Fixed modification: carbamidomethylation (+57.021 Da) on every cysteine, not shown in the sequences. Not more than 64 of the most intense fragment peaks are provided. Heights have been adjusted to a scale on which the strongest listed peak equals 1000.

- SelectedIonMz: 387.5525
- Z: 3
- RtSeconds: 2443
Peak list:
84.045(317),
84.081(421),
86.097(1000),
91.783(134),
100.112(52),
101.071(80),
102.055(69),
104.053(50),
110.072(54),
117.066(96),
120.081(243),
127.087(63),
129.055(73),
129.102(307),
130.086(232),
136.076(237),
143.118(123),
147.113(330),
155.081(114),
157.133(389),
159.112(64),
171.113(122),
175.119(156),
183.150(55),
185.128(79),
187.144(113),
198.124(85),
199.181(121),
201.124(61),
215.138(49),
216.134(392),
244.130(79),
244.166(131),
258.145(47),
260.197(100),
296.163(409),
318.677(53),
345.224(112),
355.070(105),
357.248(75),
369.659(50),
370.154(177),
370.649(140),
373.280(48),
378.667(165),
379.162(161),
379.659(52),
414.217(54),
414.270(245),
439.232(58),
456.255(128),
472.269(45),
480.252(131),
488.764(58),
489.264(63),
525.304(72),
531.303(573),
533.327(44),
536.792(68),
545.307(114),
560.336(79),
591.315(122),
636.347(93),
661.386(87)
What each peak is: 147.113 y1; 260.197 y2; 357.248 y3; 414.270 y4; 488.764 y8++; 545.307 y9++; 185.128 b2; 456.255 b4; 129.102 y1-H2O; 130.086 y1-NH3; 525.304 y5-NH3; 480.252 y8-NH3++; 536.792 y9-NH3++; 439.232 b4-NH3; 157.133 a2; 84.045 imm Q-NH3; 84.081 imm K-NH3; 86.097 imm L/I; 101.071 imm Q; 136.076 imm Y; 489.264 y8++ isotope
ID: AIRDYQGPLK [almost certain]
Chemical formula: C52H85N15O15 | Error: +0.6 ppm | Intensity explained: 47% | Cleavages seen: 7 of 9 | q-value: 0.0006 | Protein: ATP-citrate synthase (Acly, Q91V92) | Organism: Mus musculus | Neutral mass: 1159.636 Da

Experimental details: Source organism: Mus musculus. The protein sample was treated with trypsin for digestion. Instrument used: Q Exactive. Fragmentation used: HCD.